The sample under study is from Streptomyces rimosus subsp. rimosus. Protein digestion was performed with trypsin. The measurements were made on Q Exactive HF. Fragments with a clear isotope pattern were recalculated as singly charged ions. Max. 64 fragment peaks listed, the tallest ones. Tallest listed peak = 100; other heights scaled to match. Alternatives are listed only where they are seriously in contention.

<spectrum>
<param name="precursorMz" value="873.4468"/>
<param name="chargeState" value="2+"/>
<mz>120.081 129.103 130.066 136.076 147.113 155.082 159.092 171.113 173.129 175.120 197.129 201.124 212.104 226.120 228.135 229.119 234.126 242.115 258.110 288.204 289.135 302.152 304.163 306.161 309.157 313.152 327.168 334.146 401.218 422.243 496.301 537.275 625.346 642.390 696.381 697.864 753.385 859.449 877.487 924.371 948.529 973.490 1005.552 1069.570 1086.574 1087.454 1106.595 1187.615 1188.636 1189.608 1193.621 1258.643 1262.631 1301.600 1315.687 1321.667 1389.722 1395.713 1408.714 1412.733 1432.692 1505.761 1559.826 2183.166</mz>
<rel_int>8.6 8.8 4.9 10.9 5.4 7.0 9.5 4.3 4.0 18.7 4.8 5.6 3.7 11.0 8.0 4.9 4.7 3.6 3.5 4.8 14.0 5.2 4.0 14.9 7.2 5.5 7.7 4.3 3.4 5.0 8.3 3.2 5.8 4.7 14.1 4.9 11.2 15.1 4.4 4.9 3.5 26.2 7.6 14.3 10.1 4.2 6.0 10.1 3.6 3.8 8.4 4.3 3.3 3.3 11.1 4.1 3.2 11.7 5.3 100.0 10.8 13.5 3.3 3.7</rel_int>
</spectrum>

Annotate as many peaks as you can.
Imm-F at 120.081, Imm-Y at 136.076, internal PG at 155.082, Imm-W at 159.092, y1+ at 175.120, internal PGA at 226.120, internal LN at 228.135, y2+ at 288.204, internal FPG at 302.152, a2+ at 306.161, internal PGAT at 327.168, y4+ at 496.301, y5+ at 625.346, y6+ at 696.381, y13-H2O++ at 697.864, y7+ at 859.449, y8+ at 973.490, y9+ at 1086.574, y10+ at 1187.615, y12+ at 1315.687, y13-NH3+ at 1395.713, y13+ at 1412.733

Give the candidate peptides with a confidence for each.
WFPGATLNYAEHALR 0.90

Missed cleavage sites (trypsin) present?
None present.

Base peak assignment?
Assignment for m/z 1412.733: y13+, i.e. the last 13 residues (PGATLNYAEHALR), charge 1+.

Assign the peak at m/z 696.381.
The ion at m/z 696.381 is y6+, corresponding to the last 6 residues (AEHALR), charge 1+.